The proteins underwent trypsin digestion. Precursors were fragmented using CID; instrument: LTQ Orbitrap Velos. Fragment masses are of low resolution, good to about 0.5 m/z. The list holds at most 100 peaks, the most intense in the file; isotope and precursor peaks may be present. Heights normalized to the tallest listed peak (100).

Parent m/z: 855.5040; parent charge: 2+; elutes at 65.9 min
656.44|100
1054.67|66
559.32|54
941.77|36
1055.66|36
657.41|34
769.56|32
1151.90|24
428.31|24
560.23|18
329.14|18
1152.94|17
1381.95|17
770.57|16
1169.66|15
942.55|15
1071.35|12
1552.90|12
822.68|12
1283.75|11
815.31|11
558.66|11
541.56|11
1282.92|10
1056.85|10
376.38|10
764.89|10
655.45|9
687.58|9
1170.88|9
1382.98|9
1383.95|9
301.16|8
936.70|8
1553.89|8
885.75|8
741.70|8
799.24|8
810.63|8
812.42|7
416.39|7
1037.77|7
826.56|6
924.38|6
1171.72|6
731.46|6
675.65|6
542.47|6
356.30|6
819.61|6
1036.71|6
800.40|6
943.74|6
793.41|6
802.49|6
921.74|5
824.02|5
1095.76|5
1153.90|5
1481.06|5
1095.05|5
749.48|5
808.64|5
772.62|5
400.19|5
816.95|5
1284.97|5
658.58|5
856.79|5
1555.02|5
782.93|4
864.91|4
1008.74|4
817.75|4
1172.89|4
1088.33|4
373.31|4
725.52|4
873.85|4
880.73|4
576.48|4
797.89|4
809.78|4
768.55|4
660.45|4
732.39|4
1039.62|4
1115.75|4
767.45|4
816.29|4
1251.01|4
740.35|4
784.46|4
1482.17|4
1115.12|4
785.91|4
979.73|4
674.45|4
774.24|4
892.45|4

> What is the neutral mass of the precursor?
1708.993 Da, which is the difference m/z − 1.00728 multiplied by 2.

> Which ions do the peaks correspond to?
[(301.16, "a1"), (329.14, "b1"), (356.30, "y3-NH3"), (373.31, "y3"), (428.31, "b2"), (541.56, "b3"), (559.32, "y5"), (560.23, "y5 13C"), (656.44, "b4"), (657.41, "b4 13C"), (674.45, "y6"), (731.46, "y7"), (741.70, "a5"), (769.56, "b5"), (770.57, "b5 13C"), (826.56, "y8-H2O"), (941.77, "y9"), (979.73, "b7"), (1008.74, "a8"), (1054.67, "y10"), (1055.66, "y10 13C"), (1151.90, "b9"), (1152.94, "b9 13C"), (1169.66, "y11"), (1251.01, "b10"), (1282.92, "y12"), (1381.95, "y13"), (1382.98, "y13 13C")]

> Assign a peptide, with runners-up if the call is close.
[TMT6plex]-VVLDLPLGDVSPTR (near certain, 99%)

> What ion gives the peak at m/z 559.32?
It is y5 at m/z 559.32: the last 5 residues (VSPTR), charge 1+.

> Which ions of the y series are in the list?
y3, y5, y6, y7, y9, y10, y11, y12 and y13.